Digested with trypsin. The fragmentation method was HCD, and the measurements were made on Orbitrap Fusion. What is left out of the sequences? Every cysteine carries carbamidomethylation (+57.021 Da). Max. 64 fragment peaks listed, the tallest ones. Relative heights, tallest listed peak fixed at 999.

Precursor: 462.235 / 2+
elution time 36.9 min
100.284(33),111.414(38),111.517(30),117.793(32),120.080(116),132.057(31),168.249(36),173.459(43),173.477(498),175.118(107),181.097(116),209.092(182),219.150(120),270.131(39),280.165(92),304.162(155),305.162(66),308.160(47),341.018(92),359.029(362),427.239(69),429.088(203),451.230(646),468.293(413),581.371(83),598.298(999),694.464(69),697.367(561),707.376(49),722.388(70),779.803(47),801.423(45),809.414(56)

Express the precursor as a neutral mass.
922.455 Da = 2 × (m/z − 1.00728).

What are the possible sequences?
{"EPVFFER": "near certain"}

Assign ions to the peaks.
- y(4), 598.298
- y(3), 451.230
- y(5), 697.367
- b(2)-18, 209.092
- y(2), 304.162
- F immonium, 120.080
- y(1), 175.118
- b(3)-18, 308.160

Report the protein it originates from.
Argininosuccinate synthase (arg12, B6K771), residues 149 to 155.

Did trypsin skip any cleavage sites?
No site was missed.

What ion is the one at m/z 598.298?
The m/z 598.298 peak is y(4), meaning the last 4 residues (FFER), charge 1+.